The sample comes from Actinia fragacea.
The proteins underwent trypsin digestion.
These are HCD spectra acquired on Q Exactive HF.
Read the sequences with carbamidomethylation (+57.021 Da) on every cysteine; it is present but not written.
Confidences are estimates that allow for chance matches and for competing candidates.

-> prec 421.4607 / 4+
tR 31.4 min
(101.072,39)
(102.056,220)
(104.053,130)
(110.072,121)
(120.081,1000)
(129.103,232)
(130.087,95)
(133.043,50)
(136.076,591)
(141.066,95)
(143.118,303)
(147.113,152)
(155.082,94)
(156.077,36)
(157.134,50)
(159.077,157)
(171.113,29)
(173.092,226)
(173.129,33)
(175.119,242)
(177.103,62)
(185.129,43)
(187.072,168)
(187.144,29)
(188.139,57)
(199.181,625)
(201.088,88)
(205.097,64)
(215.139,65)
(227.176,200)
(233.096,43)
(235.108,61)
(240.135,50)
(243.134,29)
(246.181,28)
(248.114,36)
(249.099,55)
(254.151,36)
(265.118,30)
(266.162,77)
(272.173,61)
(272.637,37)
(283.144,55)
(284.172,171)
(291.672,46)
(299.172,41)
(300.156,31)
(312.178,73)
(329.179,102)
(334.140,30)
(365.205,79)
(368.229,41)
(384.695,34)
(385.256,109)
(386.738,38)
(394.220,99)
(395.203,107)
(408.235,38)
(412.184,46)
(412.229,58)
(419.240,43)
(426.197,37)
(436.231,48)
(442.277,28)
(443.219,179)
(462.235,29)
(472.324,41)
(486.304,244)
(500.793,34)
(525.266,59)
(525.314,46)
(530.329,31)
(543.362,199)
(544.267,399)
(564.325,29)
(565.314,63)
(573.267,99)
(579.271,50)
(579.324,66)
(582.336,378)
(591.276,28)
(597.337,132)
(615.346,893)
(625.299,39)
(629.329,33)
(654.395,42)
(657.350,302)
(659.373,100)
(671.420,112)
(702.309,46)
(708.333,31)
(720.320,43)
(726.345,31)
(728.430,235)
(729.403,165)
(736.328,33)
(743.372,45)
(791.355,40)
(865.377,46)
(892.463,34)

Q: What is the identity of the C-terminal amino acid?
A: The residue is lysine (K).

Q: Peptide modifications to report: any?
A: No.

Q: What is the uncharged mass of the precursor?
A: (m/z − 1.00728) × 4 = 1681.814 Da.

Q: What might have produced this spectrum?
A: AEEKGFEYFGIQHK
ID confidence: 0.99

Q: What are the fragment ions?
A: 101.072 imm Q | 102.056 imm E | 110.072 imm H | 120.081 imm F | 129.103 y1-H2O | 130.087 y1-NH3 | 136.076 imm Y | 147.113 y1 | 173.092 a2 | 201.088 b2 | 266.162 y2-H2O | 284.172 y2 | 291.672 y5^2 | 299.172 internal GIQ | 334.140 internal GFE | 365.205 y6^2 | 394.220 y3-H2O | 395.203 y3-NH3 | 412.229 y3 | 436.231 internal GIQH | 462.235 internal EKGF | 525.314 y4 | 565.314 y5-NH3 | 582.336 y5 | 729.403 y6 | 791.355 b7 | 892.463 y7

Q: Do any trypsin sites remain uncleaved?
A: Number missed: 1, directly after K4.

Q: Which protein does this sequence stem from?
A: Uncharacterized protein LOC116305510 (LOC116305510, A0A6P8IZY8, Actinia tenebrosa), residues 188 to 201.

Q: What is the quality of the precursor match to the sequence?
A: The deviation from the calculated m/z of 421.4598 is +2.2 ppm.